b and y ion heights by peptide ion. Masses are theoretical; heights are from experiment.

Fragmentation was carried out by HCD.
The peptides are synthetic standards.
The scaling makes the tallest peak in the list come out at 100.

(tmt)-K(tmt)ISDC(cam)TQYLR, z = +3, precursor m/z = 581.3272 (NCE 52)
175.119 100 y1
288.203 14 y2
294.218 24 b1(2+)
350.760 14 b2(2+)
394.276 14 b3(2+)
451.789 95 b4(2+)
531.805 12 b5(2+)
579.325 4 y4
582.328 3 b6(2+)
587.428 8 b1
680.373 3 y5
700.512 1 b2
840.403 14 y6
902.571 3 b4
955.430 2 y7
1042.462 2 y8
1155.546 1 y9

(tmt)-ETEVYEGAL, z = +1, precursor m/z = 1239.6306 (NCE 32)
359.213 25 b1
460.260 15 b2
589.303 100 b3
688.371 77 b4
851.435 43 b5
980.477 40 b6
1037.499 27 b7
1108.536 19 b8

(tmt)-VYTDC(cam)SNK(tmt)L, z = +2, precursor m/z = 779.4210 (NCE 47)
329.239 100 b1
489.360 19 y2
492.302 34 b2
593.350 10 b3
603.403 9 y3
708.377 34 b4
850.465 9 y5
868.407 5 b5
955.439 3 b6
965.492 3 y6
1066.540 2 y7
1069.482 4 b7
1229.603 3 y8

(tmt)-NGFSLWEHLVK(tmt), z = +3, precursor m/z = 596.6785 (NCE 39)
344.213 4 b1
363.247 23 y4(2+)
376.276 50 y1
401.235 5 b2
427.768 2 y5(2+)
475.344 100 y2
520.808 2 y6(2+)
548.303 13 b3
588.428 65 y3
600.804 27 b8(2+)
635.335 39 b4
657.346 6 b9(2+)
706.880 1 b10(2+)
725.487 22 y4
748.419 55 b5
854.530 8 y5
934.498 23 b6
1040.609 2 y6
1063.541 43 b7
1200.600 1 b8

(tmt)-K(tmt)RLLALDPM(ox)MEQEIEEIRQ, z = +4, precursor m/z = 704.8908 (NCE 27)
147.076 13 y1
303.178 30 y2
416.262 18 y3
423.620 25 b7(3+)
455.971 22 b8(3+)
504.983 68 b9(3+)
522.770 3 y8(2+)
545.304 25 y4
548.663 20 b10(3+)
577.413 5 b6(2+)
591.677 63 b11(3+)
634.363 35 b12(3+)
634.926 100 b7(2+)
674.347 72 y5
677.378 95 b13(3+)
683.453 7 b8(2+)
715.072 10 b14(3+)
756.970 67 b9(2+)
774.855 10 y12(2+)
787.431 48 y6
801.101 13 b16(3+)
822.491 25 b10(2+)
887.012 37 b11(2+)
890.829 7 b18(3+)
916.473 32 y7
951.041 12 b12(2+)
1015.563 25 b13(2+)
1044.532 28 y8
1173.575 10 y9
1201.147 3 b16(2+)

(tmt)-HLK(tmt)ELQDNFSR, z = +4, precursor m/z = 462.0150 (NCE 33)
175.119 9 y1
184.118 7 b1(2+)
205.113 1 y3(2+)
240.660 5 b2(2+)
262.151 18 y2
279.862 22 b3(3+)
322.876 86 b4(3+)
360.571 24 b5(3+)
367.229 42 b1
403.257 9 b6(3+)
409.219 24 y3
419.289 41 b3(2+)
441.599 12 b7(3+)
479.614 1 b8(3+)
480.313 3 b2
483.810 100 b4(2+)
523.262 26 y4
540.352 45 b5(2+)
604.382 7 b6(2+)
638.289 35 y5
661.895 12 b7(2+)
683.370 1 y9(2+)
718.917 5 b8(2+)
766.348 13 y6
879.432 2 y7

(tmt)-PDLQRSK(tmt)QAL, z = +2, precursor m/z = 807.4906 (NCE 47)
442.250 100 b2
530.327 7 y7(2+)
555.334 23 b3
586.869 12 y8(2+)
683.393 21 b4
688.456 11 y4
775.488 13 y5
926.526 11 b6
1059.647 9 y7
1172.731 20 y8